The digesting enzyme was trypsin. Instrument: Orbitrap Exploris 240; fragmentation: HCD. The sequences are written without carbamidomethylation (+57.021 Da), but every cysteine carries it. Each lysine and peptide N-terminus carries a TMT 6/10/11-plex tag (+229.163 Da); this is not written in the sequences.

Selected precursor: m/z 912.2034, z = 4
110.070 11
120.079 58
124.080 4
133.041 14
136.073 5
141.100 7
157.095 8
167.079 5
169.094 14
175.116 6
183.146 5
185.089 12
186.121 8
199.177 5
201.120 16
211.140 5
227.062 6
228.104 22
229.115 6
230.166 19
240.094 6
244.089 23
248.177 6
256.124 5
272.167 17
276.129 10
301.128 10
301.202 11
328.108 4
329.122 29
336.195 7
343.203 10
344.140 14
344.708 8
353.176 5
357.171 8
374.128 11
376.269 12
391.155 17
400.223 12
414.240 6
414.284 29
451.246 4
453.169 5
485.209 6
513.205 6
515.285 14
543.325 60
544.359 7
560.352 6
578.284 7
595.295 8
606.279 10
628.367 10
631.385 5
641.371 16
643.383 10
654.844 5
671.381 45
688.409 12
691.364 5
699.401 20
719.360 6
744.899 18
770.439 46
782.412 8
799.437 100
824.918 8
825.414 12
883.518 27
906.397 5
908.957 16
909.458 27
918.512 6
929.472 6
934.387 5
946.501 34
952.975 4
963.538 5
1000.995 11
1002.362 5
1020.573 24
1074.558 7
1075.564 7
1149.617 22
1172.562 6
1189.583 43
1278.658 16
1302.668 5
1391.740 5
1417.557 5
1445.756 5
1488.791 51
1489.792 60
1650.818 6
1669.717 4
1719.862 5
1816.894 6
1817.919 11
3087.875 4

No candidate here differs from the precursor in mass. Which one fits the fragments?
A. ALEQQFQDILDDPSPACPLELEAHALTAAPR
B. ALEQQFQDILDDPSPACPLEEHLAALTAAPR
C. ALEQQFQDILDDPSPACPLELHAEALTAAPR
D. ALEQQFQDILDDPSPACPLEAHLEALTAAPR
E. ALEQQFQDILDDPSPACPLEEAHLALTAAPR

Choice B, ALEQQFQDILDDPSPACPLEEHLAALTAAPR. Matching b and y ions: 26 for A, 28 for B, 26 for C, 26 for D and 26 for E.

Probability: 99%
Peak annotations: imm(H) (110.070) | imm(F) (120.079) | imm(C(cam)) (133.041) | PA-CO internal (141.100) | PS-CO internal (157.095) | PS-H2O internal (167.079) | PA internal (169.094) | y1 (175.116) | PL-CO internal (183.146) | PS internal (185.089) | DI-CO internal (201.120) | PL internal (211.140) | DI internal (229.115) | tag ion (230.166) | QD internal (244.089) | SPA internal (256.124) | y2 (272.167) | QF internal (276.129) | b1 (301.202) | DDP internal (328.108) | PAC internal (329.122) | y3 (343.203) | LDD internal (344.140) | PSPA internal (353.176) | QDI internal (357.171) | FQD internal (391.155) | y4 (414.240) | b2 (414.284) | PSPAC internal (513.205) | y5 (515.285) | b3 (543.325) | PLEEH internal (606.279) | y6 (628.367) | a4 (643.383) | b4 (671.381) | y7 (699.401) | PLEEHL internal (719.360) | y14++ (744.899) | y8 (770.439) | b5-NH3 (782.412) | b5 (799.437) | y15++ (824.918) | y15++ iso1 (825.414) | y9 (883.518) | y17++ (908.957) | y17++ iso1 (909.458) | a6 (918.512) | b6-NH3 (929.472) | b6 (946.501) | y19++ (1000.995) | y10 (1020.573) | b7 (1074.558) | b7 iso1 (1075.564) | y11 (1149.617) | y22++ (1172.562) | b8 (1189.583) | y12 (1278.658) | b9 (1302.668) | y13 (1391.740) | y14 (1488.791) | y14 iso1 (1489.792) | y16 (1719.862) | y17 (1816.894)